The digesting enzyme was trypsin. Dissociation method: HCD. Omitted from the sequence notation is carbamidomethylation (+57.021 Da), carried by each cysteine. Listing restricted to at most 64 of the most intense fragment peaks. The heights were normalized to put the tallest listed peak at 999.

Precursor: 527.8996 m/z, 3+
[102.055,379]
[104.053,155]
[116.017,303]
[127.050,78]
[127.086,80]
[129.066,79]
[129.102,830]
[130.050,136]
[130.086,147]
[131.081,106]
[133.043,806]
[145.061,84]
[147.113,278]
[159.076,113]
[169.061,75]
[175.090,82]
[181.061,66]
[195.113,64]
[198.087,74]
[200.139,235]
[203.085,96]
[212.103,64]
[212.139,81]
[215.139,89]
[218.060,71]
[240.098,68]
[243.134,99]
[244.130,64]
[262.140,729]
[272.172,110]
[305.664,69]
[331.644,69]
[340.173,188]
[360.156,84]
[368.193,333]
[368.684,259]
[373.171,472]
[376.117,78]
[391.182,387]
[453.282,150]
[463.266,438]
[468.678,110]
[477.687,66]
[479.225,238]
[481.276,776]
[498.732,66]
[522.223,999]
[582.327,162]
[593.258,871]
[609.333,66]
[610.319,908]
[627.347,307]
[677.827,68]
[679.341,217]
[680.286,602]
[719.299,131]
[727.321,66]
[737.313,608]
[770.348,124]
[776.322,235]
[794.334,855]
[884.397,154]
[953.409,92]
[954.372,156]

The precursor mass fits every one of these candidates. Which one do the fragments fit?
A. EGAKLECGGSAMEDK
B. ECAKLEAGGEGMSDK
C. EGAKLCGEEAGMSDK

The peptide is EGAKLECGGSAMEDK (A).

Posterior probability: 0.99
Fragment assignments:
522.22  y4
610.32  b6-18
593.26  y5
794.33  y8
129.10  y1-18
133.04  imm C(cam)
481.28  b5-18
262.14  y2
737.31  y7
680.29  y6
373.17  y3-18
391.18  y3
102.06  a1
368.19  b4-18
147.11  y1
200.14  internal-AK
776.32  y8-18
954.37  y9
104.05  imm M
884.40  b9-18
130.09  y1-17
719.30  y7-18
770.35  b7-18
159.08  a2
468.68  y9-18^2+
243.13  internal-LE
203.09  internal-AM
215.14  internal-LE-28
360.16  y7-18^2+
145.06  internal-GS
175.09  internal-AM-28
129.07  internal-GA
127.05  internal-GS-18
376.12  internal-MED
169.06  b2-18
218.06  internal-CG
331.64  y6-18^2+
305.66  b6-18^2+
240.10  b3-18
477.69  y9^2+
244.13  y2-18